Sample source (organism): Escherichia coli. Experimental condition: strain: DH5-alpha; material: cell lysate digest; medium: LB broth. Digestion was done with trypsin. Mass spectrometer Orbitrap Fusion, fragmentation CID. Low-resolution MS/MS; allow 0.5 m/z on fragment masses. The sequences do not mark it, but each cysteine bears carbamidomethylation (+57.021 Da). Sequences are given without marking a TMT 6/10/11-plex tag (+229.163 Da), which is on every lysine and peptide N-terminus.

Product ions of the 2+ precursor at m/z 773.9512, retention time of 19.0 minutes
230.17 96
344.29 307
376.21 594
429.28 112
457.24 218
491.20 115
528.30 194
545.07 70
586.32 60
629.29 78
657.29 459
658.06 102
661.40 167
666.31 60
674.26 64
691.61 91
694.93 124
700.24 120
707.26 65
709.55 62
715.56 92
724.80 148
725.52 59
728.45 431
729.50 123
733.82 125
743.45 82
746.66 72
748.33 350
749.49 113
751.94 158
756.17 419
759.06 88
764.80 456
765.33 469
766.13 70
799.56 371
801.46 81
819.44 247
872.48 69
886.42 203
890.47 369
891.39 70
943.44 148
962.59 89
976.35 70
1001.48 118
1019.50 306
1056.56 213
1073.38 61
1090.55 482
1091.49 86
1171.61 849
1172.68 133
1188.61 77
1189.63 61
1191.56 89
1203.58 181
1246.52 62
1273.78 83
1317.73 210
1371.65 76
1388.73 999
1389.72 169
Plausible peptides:
1. NIAEAASGIDK - almost certain, 99%
Elemental formula: C61[13C]8H117N15[15N]2O22
Theoretical neutral mass: 1545.8768 Da
Bonds covered: 10 of 10
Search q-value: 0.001
From protein: Glyoxalase ElbB (elbB, P0ABU5)
Taxon: Escherichia coli
Observed mass: 1545.888 Da
Peptide ends: one end was not made by the enzyme
Residues whose order the peaks leave open: none
Fragment annotation: 1171.61 [b10], 376.21 [y1], 1090.55 [y9], 765.33 [precursor-H2O^2], 657.29 [b4], 728.45 [b5], 799.56 [b6], 890.47 [y7], 748.33 [y5], 344.29 [b1], 1019.50 [y8], 819.44 [y6], 457.24 [b2], 1056.56 [b9], 886.42 [b7], 528.30 [b3], 1203.58 [y10], 661.40 [y4], 943.44 [b8], 1172.68 [b10 isotope], 729.50 [b5 isotope], 1001.48 [y8-H2O], 491.20 [y2], 749.49 [y5 isotope], 429.28 [a2], 1091.49 [y9 isotope], 801.46 [y6-H2O], 629.29 [a4], 891.39 [y7 isotope], 872.48 [y7-H2O], 1073.38 [y9-NH3], 586.32 [y3-H2O]